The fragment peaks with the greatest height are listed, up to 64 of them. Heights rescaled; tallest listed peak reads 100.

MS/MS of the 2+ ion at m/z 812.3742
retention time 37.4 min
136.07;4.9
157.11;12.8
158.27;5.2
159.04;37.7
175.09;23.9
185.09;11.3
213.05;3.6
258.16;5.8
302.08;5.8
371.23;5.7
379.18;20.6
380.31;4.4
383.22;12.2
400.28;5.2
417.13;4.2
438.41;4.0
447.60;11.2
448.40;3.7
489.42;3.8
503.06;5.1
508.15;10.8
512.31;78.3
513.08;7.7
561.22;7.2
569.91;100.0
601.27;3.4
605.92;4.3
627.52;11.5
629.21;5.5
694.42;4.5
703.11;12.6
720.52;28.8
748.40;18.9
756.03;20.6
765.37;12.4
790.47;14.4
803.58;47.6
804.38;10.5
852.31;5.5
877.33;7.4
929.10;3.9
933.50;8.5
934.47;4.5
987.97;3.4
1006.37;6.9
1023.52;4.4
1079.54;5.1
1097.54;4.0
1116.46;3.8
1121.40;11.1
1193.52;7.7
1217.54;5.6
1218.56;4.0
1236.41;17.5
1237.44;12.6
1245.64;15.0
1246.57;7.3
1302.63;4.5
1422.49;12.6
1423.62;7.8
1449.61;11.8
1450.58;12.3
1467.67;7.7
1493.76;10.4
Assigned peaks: 157.11 is a2 or y1-H2O; 159.04 is imm(W); 175.09 is y1; 185.09 is b2; 371.23 is b3; 379.18 is y3; 380.31 is y3 iso1; 383.22 is y6^2; 447.60 is y7^2; 508.15 is y4; 512.31 is y8^2; 569.91 is y9^2; 601.27 is b5; 627.52 is y10^2; 720.52 is y11^2; 748.40 is y6-NH3; 756.03 is y12^2; 765.37 is y6; 803.58 is precursor-H2O^2; 877.33 is y7-NH3; 1006.37 is y8-NH3; 1023.52 is y8; 1116.46 is b9; 1121.40 is y9-NH3; 1217.54 is a10; 1236.41 is y10-NH3; 1237.44 is y10-NH3 iso1; 1245.64 is b10; 1246.57 is b10 iso1; 1302.63 is b11; 1422.49 is y11-NH3; 1423.62 is y11-NH3 iso1; 1449.61 is b12; 1450.58 is b12 iso1
Assignment: IAWDDEETREGFR [almost certain, 99%]
Chemical formula: C70H102N20O25
Monoisotopic mass: 1622.7325 Da
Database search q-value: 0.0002
From protein: Propionyl-CoA carboxylase alpha chain, mitochondrial (pcca.L, A0A1L8HH71)
Residues: 227-239
Measured neutral mass: 1622.734 Da

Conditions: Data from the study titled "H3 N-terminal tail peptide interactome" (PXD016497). The biological source of the sample is Xenopus laevis. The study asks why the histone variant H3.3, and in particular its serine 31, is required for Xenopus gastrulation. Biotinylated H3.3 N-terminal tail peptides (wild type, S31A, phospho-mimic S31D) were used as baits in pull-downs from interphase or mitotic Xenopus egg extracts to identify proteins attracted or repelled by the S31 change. The sample: material: egg extract; extract: biotinylated H3.3 N-terminal tail peptide pull-down, streptavidin beads. The protein sample was treated with trypsin for digestion. Spectra were recorded on Orbitrap Fusion using HCD fragmentation. Expect fragment mass errors of up to 0.5 m/z.